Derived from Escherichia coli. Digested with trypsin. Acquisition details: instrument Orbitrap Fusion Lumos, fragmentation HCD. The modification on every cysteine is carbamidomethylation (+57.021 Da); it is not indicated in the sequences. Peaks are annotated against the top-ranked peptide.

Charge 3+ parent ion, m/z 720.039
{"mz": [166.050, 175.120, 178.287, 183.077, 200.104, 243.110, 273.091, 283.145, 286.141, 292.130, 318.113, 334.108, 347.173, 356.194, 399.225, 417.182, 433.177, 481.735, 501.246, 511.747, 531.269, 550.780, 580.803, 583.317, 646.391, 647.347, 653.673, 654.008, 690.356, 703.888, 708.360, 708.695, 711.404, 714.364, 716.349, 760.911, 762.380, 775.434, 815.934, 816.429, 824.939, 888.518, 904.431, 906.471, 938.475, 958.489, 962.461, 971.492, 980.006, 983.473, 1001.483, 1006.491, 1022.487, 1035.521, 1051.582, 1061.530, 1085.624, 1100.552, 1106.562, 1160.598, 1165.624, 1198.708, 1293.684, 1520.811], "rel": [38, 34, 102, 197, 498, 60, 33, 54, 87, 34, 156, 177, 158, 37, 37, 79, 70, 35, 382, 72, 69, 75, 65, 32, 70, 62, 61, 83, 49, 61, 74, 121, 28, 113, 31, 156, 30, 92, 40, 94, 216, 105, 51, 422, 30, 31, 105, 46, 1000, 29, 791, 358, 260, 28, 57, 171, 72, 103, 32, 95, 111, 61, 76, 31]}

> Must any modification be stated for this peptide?
No modifications to list.

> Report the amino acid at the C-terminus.
Arginine (R).

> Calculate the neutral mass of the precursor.
The m/z less the proton mass (1.00728), all multiplied by 3, is 2157.095 Da.

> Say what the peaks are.
175.120 (y(1)), 183.077 (b(2)-NH3), 200.104 (b(2)), 243.110 (internal-QN), 292.130 (internal-YQ), 347.173 (b(3)), 356.194 (internal-QNL), 583.317 (y(9)^2+), 646.391 (y(5)), 647.347 (y(10)^2+), 653.673 (y(15)^3+), 654.008 (y(15)^3+ M+1), 703.888 (y(11)^2+), 714.364 (p-NH3^3+), 760.911 (y(12)^2+), 775.434 (y(6)), 815.934 (y(13)-H2O^2+), 816.429 (y(13)-NH3^2+), 824.939 (y(13)^2+), 888.518 (y(7)), 906.471 (y(14)^2+), 971.492 (y(15)-NH3^2+), 980.006 (y(15)^2+), 1035.521 (y(16)-NH3^2+), 1051.582 (y(8)), 1165.624 (y(9)), 1293.684 (y(10)), 1520.811 (y(12))

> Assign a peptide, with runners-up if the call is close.
1. AQFYQNLQNYLETELKR	firm, 99%
Probable second peptide in the scan: DGIISNYQAVVPSTWNSGPR (3+, m/z 721.03): 286.141 (b(3)), 399.225 (b(4)), 716.349 (y(6)), 904.431 (y(8)), 962.461 (b(9)), 1001.483 (y(9)), 1061.530 (b(10)), 1100.552 (y(10)), 1160.598 (b(11))